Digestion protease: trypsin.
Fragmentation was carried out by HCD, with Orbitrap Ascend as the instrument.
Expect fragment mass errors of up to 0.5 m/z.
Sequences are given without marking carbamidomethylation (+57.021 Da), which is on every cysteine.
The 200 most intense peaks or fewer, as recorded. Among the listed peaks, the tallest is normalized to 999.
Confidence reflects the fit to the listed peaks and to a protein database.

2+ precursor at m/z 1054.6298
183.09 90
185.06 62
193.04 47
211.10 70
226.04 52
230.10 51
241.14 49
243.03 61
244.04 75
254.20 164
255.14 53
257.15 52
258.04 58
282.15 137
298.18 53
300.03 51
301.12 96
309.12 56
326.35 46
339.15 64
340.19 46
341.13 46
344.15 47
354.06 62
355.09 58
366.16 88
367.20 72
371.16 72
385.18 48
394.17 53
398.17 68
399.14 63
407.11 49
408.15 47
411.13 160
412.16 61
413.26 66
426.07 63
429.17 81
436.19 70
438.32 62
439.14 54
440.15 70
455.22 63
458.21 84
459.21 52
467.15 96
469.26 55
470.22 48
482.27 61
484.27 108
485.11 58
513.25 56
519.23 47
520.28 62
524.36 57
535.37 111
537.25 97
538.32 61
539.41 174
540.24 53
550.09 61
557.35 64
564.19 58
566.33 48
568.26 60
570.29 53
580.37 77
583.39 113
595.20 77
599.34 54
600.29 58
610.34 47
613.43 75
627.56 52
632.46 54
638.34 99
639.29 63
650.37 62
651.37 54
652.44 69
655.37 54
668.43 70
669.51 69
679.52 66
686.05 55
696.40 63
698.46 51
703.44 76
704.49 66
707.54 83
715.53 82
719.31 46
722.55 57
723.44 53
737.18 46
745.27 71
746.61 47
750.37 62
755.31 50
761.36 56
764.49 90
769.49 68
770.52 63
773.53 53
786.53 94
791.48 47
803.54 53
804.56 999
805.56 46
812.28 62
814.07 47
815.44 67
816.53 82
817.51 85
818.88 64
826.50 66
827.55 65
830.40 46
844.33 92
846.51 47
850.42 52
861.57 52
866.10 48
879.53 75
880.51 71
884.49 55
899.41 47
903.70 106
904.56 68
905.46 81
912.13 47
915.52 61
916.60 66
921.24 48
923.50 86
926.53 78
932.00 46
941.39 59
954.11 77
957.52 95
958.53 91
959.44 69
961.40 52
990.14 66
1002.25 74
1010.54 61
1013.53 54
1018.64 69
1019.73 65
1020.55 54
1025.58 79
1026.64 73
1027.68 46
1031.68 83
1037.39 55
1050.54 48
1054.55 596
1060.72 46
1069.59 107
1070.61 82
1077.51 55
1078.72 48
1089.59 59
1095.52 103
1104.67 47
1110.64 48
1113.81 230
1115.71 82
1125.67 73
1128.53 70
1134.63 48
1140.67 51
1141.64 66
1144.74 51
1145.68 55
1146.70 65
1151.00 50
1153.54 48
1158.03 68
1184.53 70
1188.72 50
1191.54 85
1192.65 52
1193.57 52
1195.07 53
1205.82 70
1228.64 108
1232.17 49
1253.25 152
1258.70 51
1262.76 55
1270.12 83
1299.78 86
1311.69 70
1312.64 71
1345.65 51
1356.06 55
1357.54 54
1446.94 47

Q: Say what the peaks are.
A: 707.54 (y6), 804.56 (y7 +P), 903.70 (y8 +V), 1113.81 (y10 +PL), 1299.78 (y12 +AD), 455.22 (b4), 583.39 (b5 +Q), 696.40 (b6 +L), 1205.82 (b11), 786.53 (y7-H2O), 438.32 (b4-NH3), 566.33 (b5-NH3), 679.52 (b6-NH3), 1188.72 (b11-NH3), 668.43 (a6), 805.56 (y7 iso1), 904.56 (y8 iso1)

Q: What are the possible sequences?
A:
- LVNQQLLADPLVPPQLTIK(+8.01)	firm, 99%

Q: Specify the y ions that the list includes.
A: y6, y7, y8, y10 and y12.

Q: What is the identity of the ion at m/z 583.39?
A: The peak at m/z 583.39 is the ion b5, which here means the first 5 residues (LVNQQ), charge 1+.

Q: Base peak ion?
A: The identity of the m/z 804.56 peak is y7: the last 7 residues (PPQLTIK), charge 1+.

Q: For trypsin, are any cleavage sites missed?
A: No site was missed.